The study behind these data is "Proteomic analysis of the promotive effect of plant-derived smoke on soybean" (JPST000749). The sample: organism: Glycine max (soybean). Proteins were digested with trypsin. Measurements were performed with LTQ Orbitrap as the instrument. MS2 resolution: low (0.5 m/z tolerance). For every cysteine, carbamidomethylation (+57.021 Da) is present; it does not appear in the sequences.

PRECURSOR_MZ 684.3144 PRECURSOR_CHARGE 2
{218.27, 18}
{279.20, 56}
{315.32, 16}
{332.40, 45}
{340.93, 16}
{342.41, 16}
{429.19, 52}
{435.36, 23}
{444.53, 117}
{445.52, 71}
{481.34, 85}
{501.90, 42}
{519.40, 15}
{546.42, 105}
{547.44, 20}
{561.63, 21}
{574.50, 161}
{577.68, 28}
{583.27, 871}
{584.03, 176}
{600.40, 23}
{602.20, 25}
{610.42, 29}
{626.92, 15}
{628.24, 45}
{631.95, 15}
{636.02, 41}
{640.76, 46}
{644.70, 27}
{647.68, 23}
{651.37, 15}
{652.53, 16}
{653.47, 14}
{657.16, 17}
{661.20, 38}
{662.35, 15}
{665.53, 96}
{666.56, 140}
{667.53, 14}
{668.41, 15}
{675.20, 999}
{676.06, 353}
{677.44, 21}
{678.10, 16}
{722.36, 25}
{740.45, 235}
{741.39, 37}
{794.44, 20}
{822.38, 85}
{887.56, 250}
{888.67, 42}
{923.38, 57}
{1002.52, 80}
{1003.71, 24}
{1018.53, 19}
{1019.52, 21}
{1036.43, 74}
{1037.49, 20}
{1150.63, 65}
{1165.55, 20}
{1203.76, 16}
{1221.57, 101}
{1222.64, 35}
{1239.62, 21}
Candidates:
- SDYDFGHTLNAK	99%
Modifications: none | Elemental formula: C60H86N16O21 | Monoisotopic mass: 1366.6153 Da | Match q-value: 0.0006 | Residues the ladder does not order: S1-D2, G6-H7
Ion assignments: precursor-H2O 2+ (675.20); y10 2+ (583.27); y8 (887.56); y7 (740.45); y10-H2O 2+ (574.50); y6-NH3 (666.56); y8 2+ (444.53); y5 (546.42); b11 (1221.57); y6-H2O (665.53); b4 (481.34); b7 (822.38); y9 (1002.52); b9 (1036.43); b10 (1150.63); b8 (923.38); y3 (332.40); b5 (628.24); y8 isotope (888.67); y9 2+ (501.90); y7 isotope (741.39); b11 isotope (1222.64); b5-H2O (610.42); y7-H2O (722.36); y9 isotope (1003.71); a5 (600.40); y5 isotope (547.44); b9 isotope (1037.49); y6-NH3 isotope (667.53)